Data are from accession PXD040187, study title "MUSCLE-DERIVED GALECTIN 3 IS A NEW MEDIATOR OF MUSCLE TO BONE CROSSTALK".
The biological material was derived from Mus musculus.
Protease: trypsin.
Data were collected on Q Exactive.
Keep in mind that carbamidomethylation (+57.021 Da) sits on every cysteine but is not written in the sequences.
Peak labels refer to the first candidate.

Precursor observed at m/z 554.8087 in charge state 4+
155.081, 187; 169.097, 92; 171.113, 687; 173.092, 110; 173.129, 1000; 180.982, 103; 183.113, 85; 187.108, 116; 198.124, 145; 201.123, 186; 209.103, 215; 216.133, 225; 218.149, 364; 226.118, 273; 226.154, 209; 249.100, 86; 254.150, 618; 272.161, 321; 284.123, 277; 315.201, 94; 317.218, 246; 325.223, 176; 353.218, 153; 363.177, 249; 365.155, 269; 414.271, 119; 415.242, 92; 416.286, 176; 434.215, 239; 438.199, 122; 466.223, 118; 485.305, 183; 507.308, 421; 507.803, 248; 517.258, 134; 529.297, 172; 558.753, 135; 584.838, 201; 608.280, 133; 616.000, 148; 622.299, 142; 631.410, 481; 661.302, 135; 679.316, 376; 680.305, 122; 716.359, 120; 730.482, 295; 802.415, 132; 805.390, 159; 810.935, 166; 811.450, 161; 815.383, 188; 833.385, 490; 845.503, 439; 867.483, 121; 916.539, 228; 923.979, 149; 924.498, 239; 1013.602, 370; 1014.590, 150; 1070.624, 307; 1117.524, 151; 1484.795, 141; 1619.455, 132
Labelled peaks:
m/z 218.149: y2 +AK
m/z 317.218: y3 +V
m/z 416.286: y4 +V
m/z 631.410: y6 +SK
m/z 730.482: y7 +V
m/z 845.503: y8 +D
m/z 916.539: y9 +A
m/z 1013.602: y10 +P
m/z 507.308: y10^2+
m/z 1070.624: y11 +G
m/z 810.935: y17^2+
m/z 616.000: y19^3+ +PQ
m/z 171.113: b2 +VA
m/z 272.161: b3 +T
m/z 201.123: y2-NH3
m/z 802.415: y17-NH3^2+
m/z 254.150: b3-H2O
m/z 353.218: b4-H2O
m/z 716.359: b7-NH3
m/z 155.081: GP internal
m/z 169.097: PA internal
m/z 173.092: AT internal
m/z 187.108: VS internal
m/z 198.124: PQ-CO internal
m/z 209.103: HA internal
m/z 216.133: SK internal
m/z 226.118: PQ internal
m/z 284.123: PAD internal
m/z 315.201: VSK internal
m/z 363.177: PQH internal
m/z 414.271: VSKV internal
m/z 434.215: PQHA internal
m/z 438.199: PGPAD internal
m/z 622.299: PQHATS internal
Top hit: VATVPQHATSGPGPADVSKVVAK (99%)
Precursor error: +4.3 ppm
Explained intensity: 58%
Cleavages seen: 13 of 22
Source protein: Filamin-A (Flna, Q8BTM8)
Residues: 2541-2563
Neutral mass: 2215.206 Da
Residues the ladder does not order: V1-A2, P5-Q6, H7-P12, S18-K19, A22-K23